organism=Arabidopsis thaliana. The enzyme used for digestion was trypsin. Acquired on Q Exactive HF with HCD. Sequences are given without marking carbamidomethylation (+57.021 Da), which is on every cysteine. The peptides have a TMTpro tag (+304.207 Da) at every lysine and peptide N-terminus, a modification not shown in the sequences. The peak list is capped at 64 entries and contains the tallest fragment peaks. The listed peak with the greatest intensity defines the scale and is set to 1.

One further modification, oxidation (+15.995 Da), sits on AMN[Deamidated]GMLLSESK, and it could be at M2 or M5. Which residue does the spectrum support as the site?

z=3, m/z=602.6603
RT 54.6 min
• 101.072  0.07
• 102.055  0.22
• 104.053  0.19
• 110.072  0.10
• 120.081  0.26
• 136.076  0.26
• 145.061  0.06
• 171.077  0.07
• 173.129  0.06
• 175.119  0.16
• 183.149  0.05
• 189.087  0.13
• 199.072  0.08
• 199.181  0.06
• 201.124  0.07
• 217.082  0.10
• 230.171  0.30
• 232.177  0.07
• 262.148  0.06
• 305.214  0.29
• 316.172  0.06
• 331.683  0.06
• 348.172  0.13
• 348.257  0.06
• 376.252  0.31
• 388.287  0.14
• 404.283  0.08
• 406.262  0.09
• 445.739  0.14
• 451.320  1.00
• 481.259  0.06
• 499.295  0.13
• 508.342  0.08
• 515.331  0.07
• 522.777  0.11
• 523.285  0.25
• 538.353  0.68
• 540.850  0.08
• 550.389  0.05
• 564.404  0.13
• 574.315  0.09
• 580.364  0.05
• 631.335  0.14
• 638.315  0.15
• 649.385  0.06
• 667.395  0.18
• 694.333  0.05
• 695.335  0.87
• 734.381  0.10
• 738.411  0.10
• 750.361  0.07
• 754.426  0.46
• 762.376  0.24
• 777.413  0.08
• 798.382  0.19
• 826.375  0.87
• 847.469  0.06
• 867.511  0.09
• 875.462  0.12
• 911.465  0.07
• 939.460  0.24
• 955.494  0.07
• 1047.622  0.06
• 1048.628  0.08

Evidence: b2 at 523.285, b3 at 638.315 and b4 at 695.335. Fits M2. Does not fit M5. Localized to M2: AM[Oxidation]N[Deamidated]GMLLSESK.

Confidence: 99%
Peaks accounted for: 102.055 -> Imm-E; 104.053 -> Imm-M; 173.129 -> internal LS-CO; 189.087 -> internal SE-CO; 199.072 -> internal SE-H2O; 201.124 -> internal LS; 217.082 -> internal SE; 305.214 -> intact tag; 348.257 -> a1; 376.252 -> b1; 451.320 -> y1; 523.285 -> b2; 538.353 -> y2; 574.315 -> b3-CH4SO; 631.335 -> b4-CH4SO; 638.315 -> b3; 649.385 -> y3-H2O; 667.395 -> y3; 695.335 -> b4; 754.426 -> y4; 762.376 -> b5-CH4SO; 798.382 -> a5; 826.375 -> b5; 867.511 -> y5; 875.462 -> b6-CH4SO; 911.465 -> a6; 939.460 -> b6